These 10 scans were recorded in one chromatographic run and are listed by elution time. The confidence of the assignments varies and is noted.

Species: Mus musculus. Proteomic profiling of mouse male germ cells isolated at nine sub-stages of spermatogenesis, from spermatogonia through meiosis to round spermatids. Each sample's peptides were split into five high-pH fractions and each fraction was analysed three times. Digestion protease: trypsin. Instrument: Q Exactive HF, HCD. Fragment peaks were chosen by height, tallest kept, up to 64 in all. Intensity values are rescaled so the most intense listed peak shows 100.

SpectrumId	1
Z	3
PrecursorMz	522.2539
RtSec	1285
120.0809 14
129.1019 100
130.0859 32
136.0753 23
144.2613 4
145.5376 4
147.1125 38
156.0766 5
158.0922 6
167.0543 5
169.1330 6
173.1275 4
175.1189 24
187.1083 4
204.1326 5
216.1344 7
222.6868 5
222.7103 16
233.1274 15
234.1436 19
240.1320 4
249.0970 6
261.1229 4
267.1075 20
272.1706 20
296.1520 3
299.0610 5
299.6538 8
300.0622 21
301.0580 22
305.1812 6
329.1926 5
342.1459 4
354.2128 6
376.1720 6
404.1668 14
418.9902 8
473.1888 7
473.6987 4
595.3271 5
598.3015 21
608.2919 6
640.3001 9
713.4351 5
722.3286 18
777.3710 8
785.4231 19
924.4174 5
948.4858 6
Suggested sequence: KQPPM[+15.9949]MLNSSEASK isolated at M+1
Posterior probability: 95%
Calculated monoisotopic mass: 1562.7433 Da
Backbone bonds with an ion: 7 of 13
Protein match: Kinesin-like protein KIF11 (Kif11, Q6P9P6)
Organism: Mus musculus
Observed mass: 1563.740 Da (M+1 peak)
Labelled peaks: y1 = 147.1125; y2 = 234.1436; y3 = 305.1812; y6 = 608.2919; y7 = 722.3286; b3 = 354.2128; b5 = 598.3015; b5++ = 299.6538; y1-H2O = 129.1019; y1-NH3 = 130.0859; y2-H2O = 216.1344; b2-NH3 = 240.1320; b2-H2O++ = 120.0809; internal-PPM[+15.9949] = 342.1459; internal-PPM[+15.9949]M = 473.1888

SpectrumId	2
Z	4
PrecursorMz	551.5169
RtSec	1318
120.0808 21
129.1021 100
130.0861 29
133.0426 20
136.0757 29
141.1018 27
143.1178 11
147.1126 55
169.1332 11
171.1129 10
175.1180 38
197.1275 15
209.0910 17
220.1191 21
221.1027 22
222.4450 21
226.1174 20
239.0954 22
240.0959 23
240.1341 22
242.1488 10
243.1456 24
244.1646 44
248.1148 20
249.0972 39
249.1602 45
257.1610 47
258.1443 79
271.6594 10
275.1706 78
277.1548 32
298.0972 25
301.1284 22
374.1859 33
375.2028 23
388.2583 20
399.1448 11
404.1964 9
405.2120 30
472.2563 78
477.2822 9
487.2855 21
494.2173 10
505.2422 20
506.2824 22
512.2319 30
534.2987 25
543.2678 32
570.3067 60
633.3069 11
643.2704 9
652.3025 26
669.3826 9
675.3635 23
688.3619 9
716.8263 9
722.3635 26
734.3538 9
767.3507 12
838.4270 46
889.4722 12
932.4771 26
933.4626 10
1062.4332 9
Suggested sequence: NKMPVVTEGSQNHGHNPPMK isolated at M+1
Posterior probability: 90%
Calculated monoisotopic mass: 2201.0470 Da
Backbone bonds with an ion: 9 of 19
Protein match: Histone-lysine N-methyltransferase SETDB1 (Setdb1, O88974)
Organism: Mus musculus
Observed mass: 2202.038 Da (M+1 peak)
Labelled peaks: y1 = 147.1126; y3 = 375.2028; y4 = 472.2563; y12++ = 652.3025; y13++ = 716.8263; y14++ = 767.3507; b2 = 243.1456; b3 = 374.1859; b5 = 570.3067; b6 = 669.3826; y1-H2O = 129.1021; y1-NH3 = 130.0861; b2-NH3 = 226.1174

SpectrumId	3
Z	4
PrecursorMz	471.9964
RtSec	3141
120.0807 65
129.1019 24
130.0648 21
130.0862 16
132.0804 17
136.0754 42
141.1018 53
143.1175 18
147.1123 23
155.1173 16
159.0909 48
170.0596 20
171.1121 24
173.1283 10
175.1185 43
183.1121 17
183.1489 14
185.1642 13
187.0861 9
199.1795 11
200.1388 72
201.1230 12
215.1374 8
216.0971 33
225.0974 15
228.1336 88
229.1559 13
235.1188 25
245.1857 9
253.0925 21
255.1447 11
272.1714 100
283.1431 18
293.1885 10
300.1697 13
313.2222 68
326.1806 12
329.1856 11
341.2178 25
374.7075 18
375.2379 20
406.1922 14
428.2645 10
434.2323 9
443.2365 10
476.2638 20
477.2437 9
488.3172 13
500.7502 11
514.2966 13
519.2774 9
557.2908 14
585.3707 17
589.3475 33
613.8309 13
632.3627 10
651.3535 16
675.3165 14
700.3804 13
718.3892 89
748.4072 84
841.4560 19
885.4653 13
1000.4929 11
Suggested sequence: IWGSSQLIDHPHLEPR
Posterior probability: 98%
Calculated monoisotopic mass: 1883.9642 Da
Backbone bonds with an ion: 10 of 15
Protein match: Serine/threonine-protein phosphatase 2A activator (Ptpa, P58389)
Organism: Mus musculus
Observed mass: 1883.956 Da
Termini: one end was not made by the enzyme
Labelled peaks: y1 = 175.1185; y2 = 272.1714; y4 = 514.2966; y5 = 651.3535; y5++ = 326.1806; y6 = 748.4072; y6++ = 374.7075; y7++ = 443.2365; y8++ = 500.7502; y9++ = 557.2908; y10++ = 613.8309; b2 = 300.1697; y2-NH3 = 255.1447; y7-H2O++ = 434.2323; internal-PHLE = 477.2437; imm W = 159.0909

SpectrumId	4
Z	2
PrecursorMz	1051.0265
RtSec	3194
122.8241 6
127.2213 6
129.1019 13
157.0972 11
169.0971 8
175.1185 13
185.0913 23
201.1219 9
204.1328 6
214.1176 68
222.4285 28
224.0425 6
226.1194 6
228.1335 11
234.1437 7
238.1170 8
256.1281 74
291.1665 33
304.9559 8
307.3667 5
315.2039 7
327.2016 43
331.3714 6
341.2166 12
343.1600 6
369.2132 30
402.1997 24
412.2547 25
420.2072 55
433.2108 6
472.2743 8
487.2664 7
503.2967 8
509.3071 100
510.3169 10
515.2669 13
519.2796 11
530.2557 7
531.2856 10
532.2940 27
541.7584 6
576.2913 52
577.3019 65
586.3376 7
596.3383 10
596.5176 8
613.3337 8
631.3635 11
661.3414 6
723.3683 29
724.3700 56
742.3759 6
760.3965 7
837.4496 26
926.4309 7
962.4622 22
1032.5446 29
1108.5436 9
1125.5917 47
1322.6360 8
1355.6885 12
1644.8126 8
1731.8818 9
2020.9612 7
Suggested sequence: SPALSSTTTEPTSLMSPPPAK isolated at M+1
Posterior probability: 99%
Calculated monoisotopic mass: 2099.0456 Da
Backbone bonds with an ion: 10 of 20
Protein match: Ubiquitin carboxyl-terminal hydrolase 36 (Usp36, B1AQJ2)
Organism: Mus musculus
Observed mass: 2100.038 Da (M+1 peak)
Labelled peaks: y3 = 315.2039; y4 = 412.2547; y5 = 509.3071; y6 = 596.3383; y11 = 1125.5917; y13 = 1355.6885; y16 = 1644.8126; b2 = 185.0913; b3 = 256.1281; b4 = 369.2132; y1-H2O = 129.1019; y2-NH3 = 201.1219; b3-H2O = 238.1170; a2 = 157.0972; a3 = 228.1335; a4 = 341.2166; internal-TSLM = 433.2108

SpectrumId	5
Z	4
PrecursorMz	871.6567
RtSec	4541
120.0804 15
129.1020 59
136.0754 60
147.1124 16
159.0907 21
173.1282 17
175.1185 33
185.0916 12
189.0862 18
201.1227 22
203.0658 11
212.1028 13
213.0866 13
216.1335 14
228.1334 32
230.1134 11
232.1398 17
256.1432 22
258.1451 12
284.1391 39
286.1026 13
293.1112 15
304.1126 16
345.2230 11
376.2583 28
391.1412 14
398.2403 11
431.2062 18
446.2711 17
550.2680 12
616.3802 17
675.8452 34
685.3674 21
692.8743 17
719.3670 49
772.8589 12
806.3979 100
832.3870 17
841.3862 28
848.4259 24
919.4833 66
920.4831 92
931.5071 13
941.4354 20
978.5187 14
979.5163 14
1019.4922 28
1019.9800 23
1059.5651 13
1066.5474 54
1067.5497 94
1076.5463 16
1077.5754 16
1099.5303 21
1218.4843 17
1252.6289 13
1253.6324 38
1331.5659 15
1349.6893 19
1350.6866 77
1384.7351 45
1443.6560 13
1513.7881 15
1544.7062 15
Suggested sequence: SKDTESYEYDLIGVTVHTGTADGGHYYSFIR isolated at M+2
Posterior probability: 90%
Calculated monoisotopic mass: 3480.6110 Da
Backbone bonds with an ion: 12 of 30
Protein match: Ubiquitin carboxyl-terminal hydrolase 34 (Usp34, Q6ZQ93)
Organism: Mus musculus
Observed mass: 3482.598 Da (M+2 peak)
Labelled peaks: y1 = 175.1185; y5 = 685.3674; y6 = 848.4259; y9 = 1099.5303; y9++ = 550.2680; y13 = 1443.6560; y14 = 1544.7062; y14++ = 772.8589; y15++ = 841.3862; y17++ = 941.4354; y19++ = 1019.4922; b2 = 216.1335; b10 = 1218.4843; b11 = 1331.5659; b18++ = 1019.9800; y15-H2O++ = 832.3870; internal-GTA-H2O = 212.1028; internal-GTA = 230.1134; internal-GVT = 258.1451; imm F = 120.0804; imm Y = 136.0754

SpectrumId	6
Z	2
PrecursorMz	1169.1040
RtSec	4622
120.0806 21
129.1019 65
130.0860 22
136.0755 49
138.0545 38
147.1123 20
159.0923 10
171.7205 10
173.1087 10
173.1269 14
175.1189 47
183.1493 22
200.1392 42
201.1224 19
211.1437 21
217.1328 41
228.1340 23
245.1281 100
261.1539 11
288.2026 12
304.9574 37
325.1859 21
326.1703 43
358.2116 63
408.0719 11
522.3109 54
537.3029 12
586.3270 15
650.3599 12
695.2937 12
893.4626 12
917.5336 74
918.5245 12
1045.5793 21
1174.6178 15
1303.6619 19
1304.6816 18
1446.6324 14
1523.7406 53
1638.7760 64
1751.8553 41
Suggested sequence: NLPFLIDGYEEQPGLQPHIR isolated at M+1
Posterior probability: 99%
Calculated monoisotopic mass: 2335.1961 Da
Backbone bonds with an ion: 13 of 19
Protein match: Tetratricopeptide repeat domain 13 (Ttc13, A0A1L1SSC7)
Organism: Mus musculus
Observed mass: 2336.193 Da (M+1 peak)
Labelled peaks: y1 = 175.1189; y2 = 288.2026; y4 = 522.3109; y5 = 650.3599; y8 = 917.5336; y9 = 1045.5793; y10 = 1174.6178; y11 = 1303.6619; y13 = 1523.7406; y14 = 1638.7760; y15 = 1751.8553; b2 = 228.1340; b3 = 325.1859; a2 = 200.1392; internal-LP-CO = 183.1493; internal-LP = 211.1437; internal-PF-CO = 217.1328; internal-PF = 245.1281; internal-LPF = 358.2116; imm F = 120.0806; imm Y = 136.0755

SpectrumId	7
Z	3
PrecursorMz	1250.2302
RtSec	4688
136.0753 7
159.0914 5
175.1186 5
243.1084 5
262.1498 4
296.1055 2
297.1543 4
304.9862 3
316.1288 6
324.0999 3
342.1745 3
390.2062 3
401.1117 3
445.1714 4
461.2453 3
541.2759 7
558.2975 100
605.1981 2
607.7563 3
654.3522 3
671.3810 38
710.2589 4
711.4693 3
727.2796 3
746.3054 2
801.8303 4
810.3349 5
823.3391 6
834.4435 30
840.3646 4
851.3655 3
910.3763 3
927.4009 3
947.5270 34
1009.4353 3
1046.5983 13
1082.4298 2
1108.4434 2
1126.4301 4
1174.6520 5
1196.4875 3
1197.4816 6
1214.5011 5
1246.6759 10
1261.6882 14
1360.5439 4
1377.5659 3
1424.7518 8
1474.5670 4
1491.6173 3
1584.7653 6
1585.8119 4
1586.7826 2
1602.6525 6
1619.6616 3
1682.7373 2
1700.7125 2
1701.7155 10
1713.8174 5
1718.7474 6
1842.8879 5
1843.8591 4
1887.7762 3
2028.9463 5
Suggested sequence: QGMSHGELSSEAYNQVWEEC[+57.0215]YSQVLYLPAQSR isolated at M+2
Posterior probability: 99%
Calculated monoisotopic mass: 3745.6777 Da
Backbone bonds with an ion: 23 of 31
Protein match: Cell division cycle 5-like protein (Cdc5l, Q6A068)
Organism: Mus musculus
Observed mass: 3747.669 Da (M+2 peak)
Labelled peaks: y1 = 175.1186; y2 = 262.1498; y3 = 390.2062; y4 = 461.2453; y5 = 558.2975; y6 = 671.3810; y7 = 834.4435; y8 = 947.5270; y9 = 1046.5983; y10 = 1174.6520; y11 = 1261.6882; y12 = 1424.7518; y13 = 1584.7653; y14 = 1713.8174; y15 = 1842.8879; y16 = 2028.9463; b7 = 727.2796; b8 = 840.3646; b9 = 927.4009; b12 = 1214.5011; b12++ = 607.7563; b13 = 1377.5659; b14 = 1491.6173; b14++ = 746.3054; b15 = 1619.6616; b15++ = 810.3349; b16 = 1718.7474; y5-NH3 = 541.2759; y6-NH3 = 654.3522; b7-NH3 = 710.2589; b8-NH3 = 823.3391; b9-NH3 = 910.3763; b11-NH3 = 1126.4301; b12-H2O = 1196.4875; b12-NH3 = 1197.4816; b13-NH3 = 1360.5439; b14-NH3 = 1474.5670; b15-NH3 = 1602.6525; b15-NH3++ = 801.8303; b16-H2O = 1700.7125; b16-NH3 = 1701.7155; b16-NH3++ = 851.3655; b17-NH3 = 1887.7762; internal-NQ = 243.1084; internal-C[+57.0215]Y-CO = 296.1055; internal-PAQ = 297.1543; internal-WE = 316.1288; internal-C[+57.0215]Y = 324.0999; internal-NQV = 342.1745; internal-WEE = 445.1714; internal-WEEC[+57.0215] = 605.1981; imm Y = 136.0753; imm W = 159.0914

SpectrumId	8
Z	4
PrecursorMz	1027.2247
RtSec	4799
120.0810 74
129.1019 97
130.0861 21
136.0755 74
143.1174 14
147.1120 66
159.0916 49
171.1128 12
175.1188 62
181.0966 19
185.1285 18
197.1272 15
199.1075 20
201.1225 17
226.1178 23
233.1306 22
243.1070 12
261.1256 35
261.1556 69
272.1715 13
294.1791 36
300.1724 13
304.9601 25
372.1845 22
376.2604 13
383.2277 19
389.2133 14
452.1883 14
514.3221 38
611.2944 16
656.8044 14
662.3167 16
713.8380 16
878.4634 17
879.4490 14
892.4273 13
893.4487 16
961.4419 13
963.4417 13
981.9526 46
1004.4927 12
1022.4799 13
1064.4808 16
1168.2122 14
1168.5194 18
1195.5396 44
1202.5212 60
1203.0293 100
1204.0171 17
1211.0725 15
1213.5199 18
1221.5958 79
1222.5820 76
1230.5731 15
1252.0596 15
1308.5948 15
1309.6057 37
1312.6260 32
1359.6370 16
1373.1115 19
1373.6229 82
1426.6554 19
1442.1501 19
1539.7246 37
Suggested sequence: FSWPFREPVTRDEAEDYYDVIEHPMDFQTIQNK isolated at M+3
Posterior probability: 90%
Calculated monoisotopic mass: 4101.8843 Da
Backbone bonds with an ion: 10 of 32
Protein match: Tyrosine-protein kinase BAZ1B (Baz1b, Q9Z277)
Organism: Mus musculus
Observed mass: 4104.870 Da (M+3 peak)
Labelled peaks: y1 = 147.1120; y2 = 261.1556; y3 = 389.2133; y7 = 878.4634; y10 = 1221.5958; y10++ = 611.2944; b16++ = 981.9526; b19++ = 1202.5212; b20++ = 1252.0596; b21++ = 1308.5948; b22++ = 1373.1115; b23+++ = 961.4419; y1-H2O = 129.1019; y1-NH3 = 130.0861; y3-NH3 = 372.1845; b10-NH3 = 1230.5731; imm F = 120.0810; imm Y = 136.0755; imm W = 159.0916; b19++ M+1 = 1203.0293; b22++ M+1 = 1373.6229

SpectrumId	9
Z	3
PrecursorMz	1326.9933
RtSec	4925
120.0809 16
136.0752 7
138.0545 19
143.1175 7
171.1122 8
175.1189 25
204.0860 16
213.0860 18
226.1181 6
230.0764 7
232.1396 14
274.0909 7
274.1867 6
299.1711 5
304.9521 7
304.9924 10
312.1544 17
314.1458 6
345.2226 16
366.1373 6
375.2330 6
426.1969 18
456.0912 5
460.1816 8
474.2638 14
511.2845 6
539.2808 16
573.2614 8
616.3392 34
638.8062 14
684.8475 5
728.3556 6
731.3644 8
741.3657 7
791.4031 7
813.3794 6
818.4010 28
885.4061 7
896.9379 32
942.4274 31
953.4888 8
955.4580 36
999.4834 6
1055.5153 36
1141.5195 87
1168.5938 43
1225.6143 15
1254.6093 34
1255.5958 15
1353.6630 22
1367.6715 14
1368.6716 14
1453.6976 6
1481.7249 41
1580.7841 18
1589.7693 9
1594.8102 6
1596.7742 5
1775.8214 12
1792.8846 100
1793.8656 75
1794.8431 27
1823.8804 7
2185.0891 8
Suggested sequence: GILDYNHEILGQQINDFTLPDVNLIGEHSDAAELGR isolated at M+2
Posterior probability: 99%
Calculated monoisotopic mass: 3975.9603 Da
Backbone bonds with an ion: 24 of 35
Protein match: Protein Hook homolog 3 (Hook3, Q8BUK6)
Organism: Mus musculus
Observed mass: 3977.958 Da (M+2 peak)
Labelled peaks: y1 = 175.1189; y2 = 232.1396; y3 = 345.2226; y4 = 474.2638; y6 = 616.3392; y7 = 731.3644; y8 = 818.4010; y9 = 955.4580; y11 = 1141.5195; y12 = 1254.6093; y13 = 1367.6715; y15 = 1580.7841; y17 = 1792.8846; y17++ = 896.9379; y18++ = 953.4888; b2 = 171.1122; b7 = 813.3794; b8 = 942.4274; b9 = 1055.5153; b10 = 1168.5938; b11 = 1225.6143; b12 = 1353.6630; b13 = 1481.7249; b13++ = 741.3657; b14 = 1594.8102; b16 = 1823.8804; b19 = 2185.0891; y17-NH3 = 1775.8214; a2 = 143.1175; internal-PD = 213.0860; internal-ND = 230.0764; internal-LGQ = 299.1711; internal-PDV = 312.1544; internal-GQQ = 314.1458; internal-PDVN = 426.1969; internal-PDVNL = 539.2808; imm F = 120.0809; imm Y = 136.0752; y13 M+1 = 1368.6716

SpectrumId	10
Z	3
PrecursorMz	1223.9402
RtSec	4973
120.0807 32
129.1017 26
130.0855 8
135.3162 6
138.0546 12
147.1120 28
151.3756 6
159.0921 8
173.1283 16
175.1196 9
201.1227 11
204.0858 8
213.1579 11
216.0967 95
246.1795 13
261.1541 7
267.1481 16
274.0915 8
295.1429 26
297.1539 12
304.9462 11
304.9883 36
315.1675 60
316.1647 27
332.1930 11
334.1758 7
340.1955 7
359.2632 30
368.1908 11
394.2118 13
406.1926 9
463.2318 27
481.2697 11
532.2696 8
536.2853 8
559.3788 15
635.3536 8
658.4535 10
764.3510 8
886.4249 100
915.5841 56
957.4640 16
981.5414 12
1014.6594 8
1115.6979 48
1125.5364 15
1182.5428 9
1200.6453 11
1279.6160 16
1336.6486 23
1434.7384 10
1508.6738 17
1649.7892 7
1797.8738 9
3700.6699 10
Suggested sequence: FFVSVPGNVLATLN[+0.9840]GSVLDSPSEGPGPAAPAADAEGQK isolated at M+2
Posterior probability: 70%
Runners-up: FFVSVPGN[+0.9840]VLATLNGSVLDSPSEGPGPAAPAADAEGQK isolated at M+2 - 15%
Observed mass: 3668.799 Da (M+2 peak)
Labelled peaks (first sequence): y1 = 147.1120; y3 = 332.1930; y5 = 532.2696; y9 = 886.4249; y10 = 957.4640; y12 = 1125.5364; y14 = 1279.6160; y15 = 1336.6486; y18 = 1649.7892; b2 = 295.1429; b3 = 394.2118; y1-H2O = 129.1017; y1-NH3 = 130.0855; y3-NH3 = 315.1675; b4-H2O = 463.2318; a2 = 267.1481; internal-GPAA = 297.1539; internal-FVS-H2O = 316.1647; internal-FVS = 334.1758; internal-VPGN = 368.1908; imm F = 120.0807